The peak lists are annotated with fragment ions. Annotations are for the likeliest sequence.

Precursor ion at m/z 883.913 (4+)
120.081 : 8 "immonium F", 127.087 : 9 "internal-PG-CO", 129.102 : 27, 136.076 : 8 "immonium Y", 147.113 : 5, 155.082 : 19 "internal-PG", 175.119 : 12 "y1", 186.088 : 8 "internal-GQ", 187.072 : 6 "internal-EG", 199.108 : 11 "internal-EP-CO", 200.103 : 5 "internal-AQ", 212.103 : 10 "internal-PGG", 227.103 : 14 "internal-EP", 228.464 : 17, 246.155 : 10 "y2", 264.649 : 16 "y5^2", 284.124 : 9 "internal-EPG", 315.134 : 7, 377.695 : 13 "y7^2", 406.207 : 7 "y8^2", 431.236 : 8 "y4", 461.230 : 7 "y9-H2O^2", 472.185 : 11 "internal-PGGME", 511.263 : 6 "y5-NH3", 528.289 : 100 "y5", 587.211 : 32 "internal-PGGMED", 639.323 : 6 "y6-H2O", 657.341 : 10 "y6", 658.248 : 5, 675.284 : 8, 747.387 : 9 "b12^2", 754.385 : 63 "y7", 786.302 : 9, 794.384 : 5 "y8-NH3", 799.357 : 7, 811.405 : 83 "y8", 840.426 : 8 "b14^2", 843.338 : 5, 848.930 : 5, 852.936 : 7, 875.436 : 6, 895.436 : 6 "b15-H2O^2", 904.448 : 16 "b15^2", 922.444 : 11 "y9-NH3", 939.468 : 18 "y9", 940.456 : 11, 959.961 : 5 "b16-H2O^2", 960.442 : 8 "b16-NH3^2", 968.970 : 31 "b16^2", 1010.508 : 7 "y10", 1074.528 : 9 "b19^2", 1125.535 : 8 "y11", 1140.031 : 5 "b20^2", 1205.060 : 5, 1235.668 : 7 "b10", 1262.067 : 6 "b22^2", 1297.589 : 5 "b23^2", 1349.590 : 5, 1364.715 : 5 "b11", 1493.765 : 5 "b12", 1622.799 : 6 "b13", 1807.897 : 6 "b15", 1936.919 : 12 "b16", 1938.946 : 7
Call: LKDLLGRYFEEEEGQEPGGMEDAQGPEPGQAR
Estimated confidence: 95%
Molecular formula: C150H230N42O55S | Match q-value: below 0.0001 | Protein match: ATP-dependent DNA helicase Q4 (RECQL4, O94761) | Organism: Homo sapiens | Measured neutral mass: 3531.623 Da | Residues whose order the peaks leave open: L1-E10, P17-G19, G29-Q30

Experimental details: Species sampled: Homo sapiens. Conditions of this sample: strain: HEK-293T; material: nuclear extract; extract: mNeonGreen-Trap immunoprecipitation. The digestion used trypsin. Instrument: Orbitrap Exploris 480 (fragmentation by HCD).